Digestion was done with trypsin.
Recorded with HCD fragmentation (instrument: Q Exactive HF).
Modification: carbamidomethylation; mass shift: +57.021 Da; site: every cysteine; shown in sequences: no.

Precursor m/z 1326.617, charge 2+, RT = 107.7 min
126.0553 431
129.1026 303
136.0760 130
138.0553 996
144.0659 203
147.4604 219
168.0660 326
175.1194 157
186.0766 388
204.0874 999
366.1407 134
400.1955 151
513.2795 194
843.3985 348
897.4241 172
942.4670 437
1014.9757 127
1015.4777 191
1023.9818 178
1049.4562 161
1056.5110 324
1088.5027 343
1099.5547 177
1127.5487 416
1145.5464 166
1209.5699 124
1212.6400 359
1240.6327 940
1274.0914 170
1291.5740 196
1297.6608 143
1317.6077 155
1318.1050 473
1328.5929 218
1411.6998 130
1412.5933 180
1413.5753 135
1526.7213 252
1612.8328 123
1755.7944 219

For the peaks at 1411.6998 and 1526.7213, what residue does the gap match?
That is a gap of 115.0215, so it matches aspartate (D) (residue mass 115.0269).

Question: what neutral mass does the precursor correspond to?
2651.219 Da, obtained as 2 × (m/z − 1.00728).

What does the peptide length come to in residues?
Length: 23 residues.

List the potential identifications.
RNEISNEVNAIGNDNDKYEIEES
Confidence: 99%

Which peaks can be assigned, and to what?
Imm-Y	136.0760
b3	400.1955
b4	513.2795
b7	843.3985
y7	897.4241
b8	942.4670
b18-H2O++	1014.9757
b18-NH3++	1015.4777
b18++	1023.9818
b9	1056.5110
b19++	1088.5027
a10	1099.5547
b10	1127.5487
b21++	1209.5699
a11	1212.6400
b11	1240.6327
b22++	1274.0914
b12	1297.6608
p-H2O++	1317.6077
p-NH3++	1318.1050
b13	1411.6998
y12	1412.5933
b14	1526.7213
b16	1755.7944

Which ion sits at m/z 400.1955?
Ion: b3. m/z: 400.1955. Corresponds to the first 3 residues (RNE), charge 1+.

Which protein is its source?
CN hydrolase domain-containing protein (A0A8R2APL8), residues 520 to 542.